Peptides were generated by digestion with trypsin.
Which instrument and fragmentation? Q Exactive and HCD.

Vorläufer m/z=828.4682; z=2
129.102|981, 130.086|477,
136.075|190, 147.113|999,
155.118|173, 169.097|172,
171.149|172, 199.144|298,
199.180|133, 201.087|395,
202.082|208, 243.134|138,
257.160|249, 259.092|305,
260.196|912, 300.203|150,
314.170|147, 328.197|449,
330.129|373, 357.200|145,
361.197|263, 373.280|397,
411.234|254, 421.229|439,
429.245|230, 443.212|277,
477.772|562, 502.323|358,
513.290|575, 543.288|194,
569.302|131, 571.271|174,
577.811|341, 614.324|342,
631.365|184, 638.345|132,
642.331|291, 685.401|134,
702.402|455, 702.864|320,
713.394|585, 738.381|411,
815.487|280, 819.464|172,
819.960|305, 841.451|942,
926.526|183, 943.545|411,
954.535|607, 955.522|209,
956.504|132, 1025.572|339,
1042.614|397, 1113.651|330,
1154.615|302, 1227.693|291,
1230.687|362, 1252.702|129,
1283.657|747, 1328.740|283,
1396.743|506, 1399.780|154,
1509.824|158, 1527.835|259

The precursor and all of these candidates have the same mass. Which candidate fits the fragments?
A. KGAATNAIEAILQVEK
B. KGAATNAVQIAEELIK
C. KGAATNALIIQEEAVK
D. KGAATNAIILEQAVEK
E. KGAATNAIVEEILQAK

Final answer: B, KGAATNAVQIAEELIK.

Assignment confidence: high, 99%
Assignments:
y1-H2O 129.102
y1-NH3 130.086
y1 147.113
b2-NH3 169.097
AE internal 201.087
EL internal 243.134
b3 257.160
EE internal 259.092
y2 260.196
a4 300.203
IAE internal 314.170
b4 328.197
AEE internal 330.129
b8 2+ 357.200
y3 373.280
b5-H2O 411.234
b9 2+ 421.229
b5 429.245
IAEE internal 443.212
b10 2+ 477.772
y4 502.323
b11 2+ 513.290
b6 543.288
b12-NH3 2+ 569.302
b12 2+ 577.811
b7 614.324
y5 631.365
b13 2+ 642.331
a8 685.401
y6 702.402
b8 713.394
y7 815.487
prec-H2O 2+ 819.464
prec-NH3 2+ 819.960
b9 841.451
y8-NH3 926.526
y8 943.545
b10 954.535
b11 1025.572
y9 1042.614
y10 1113.651
b12 1154.615
y11 1227.693
b13 1283.657
y12 1328.740
b14 1396.743
y13 1399.780
b15 1509.824
y15 1527.835